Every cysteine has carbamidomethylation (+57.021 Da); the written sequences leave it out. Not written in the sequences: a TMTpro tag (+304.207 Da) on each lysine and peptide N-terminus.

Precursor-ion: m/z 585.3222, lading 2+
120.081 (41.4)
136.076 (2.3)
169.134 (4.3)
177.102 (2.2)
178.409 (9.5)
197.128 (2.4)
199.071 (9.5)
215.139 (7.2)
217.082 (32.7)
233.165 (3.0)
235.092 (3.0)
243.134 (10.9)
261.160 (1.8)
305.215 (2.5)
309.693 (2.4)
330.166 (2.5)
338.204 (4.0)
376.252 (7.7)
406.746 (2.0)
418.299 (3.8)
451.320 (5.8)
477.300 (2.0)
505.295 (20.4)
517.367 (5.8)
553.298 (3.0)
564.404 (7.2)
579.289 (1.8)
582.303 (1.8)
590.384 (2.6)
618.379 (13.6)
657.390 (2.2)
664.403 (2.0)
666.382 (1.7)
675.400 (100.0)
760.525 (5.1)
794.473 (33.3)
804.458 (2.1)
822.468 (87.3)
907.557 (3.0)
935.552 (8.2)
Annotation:
  235.092 y2 +ES
  376.252 b1 +A
  505.295 b2 +E
  618.379 b3 +L
  675.400 b4 +G
  822.468 b5 +F
  935.552 b6 +L
  217.082 y2-18
  330.166 y3-18
  657.390 b4-18
  804.458 b5-18
  477.300 a2
  590.384 a3
  794.473 a5
  907.557 a6
  215.139 EL-28 internal
  233.165 FL-28 internal
  243.134 EL internal
  261.160 FL internal
  120.081 imm. F
  305.215 whole tag
Potential peptides:
#1 AELGFLES [99%]
PTMs: only the fixed ones; Formula: C47[13C]7H85N9[15N]2O17; Monoisotopic mass: 1168.6300 Da; Error: -0.2 ppm; Bond coverage: 6 of 7; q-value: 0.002; Protein match: Geranylgeranyl transferase type-2 subunit alpha (RABGGTA, Q92696); Protein positions: 91-98; Order taken from the database: E7-S8

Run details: Species of origin: Homo sapiens. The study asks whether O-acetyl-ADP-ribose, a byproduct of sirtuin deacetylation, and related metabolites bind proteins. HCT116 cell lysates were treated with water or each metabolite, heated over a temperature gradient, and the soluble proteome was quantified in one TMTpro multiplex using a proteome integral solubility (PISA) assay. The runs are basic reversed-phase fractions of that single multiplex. Sample details: strain: HCT116; material: cell lysate; extract: soluble fraction after 48-58 °C heat gradient; multiplexed treatments: water control, O-acetyl-ADP-ribose, ADP-ribose, nicotinamide, NAD, AMP (1 mM each). Proteins were digested with trypsin. Setup: Orbitrap Fusion Lumos, HCD.